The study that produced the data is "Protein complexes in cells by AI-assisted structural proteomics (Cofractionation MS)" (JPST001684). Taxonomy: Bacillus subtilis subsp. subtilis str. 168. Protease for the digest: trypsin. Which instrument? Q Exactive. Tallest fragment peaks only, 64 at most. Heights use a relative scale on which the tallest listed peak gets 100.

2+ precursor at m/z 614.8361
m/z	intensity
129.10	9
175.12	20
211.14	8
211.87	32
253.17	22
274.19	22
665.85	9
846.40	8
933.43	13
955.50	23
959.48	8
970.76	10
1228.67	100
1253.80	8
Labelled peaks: y1 at 175.12 | y2 at 274.19 | y7 at 846.40 | y8 at 959.48 | b2-NH3 at 253.17 | prec at 1228.67
Putative peptide: LRIDAEQEVR
Match probability: 90%
Runners-up: none found
Modified residues: none; Formula: C51H89N17O18; Calculated monoisotopic mass: 1227.6571 Da; Error: +0.4 ppm; Share of listed intensity explained: 62%; Bonds covered: 4 of 9; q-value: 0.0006; Protein: Ribonuclease Y (rny, O31774); Protein's organism: Bacillus subtilis; Order taken from the database: L1-R2, D4-E8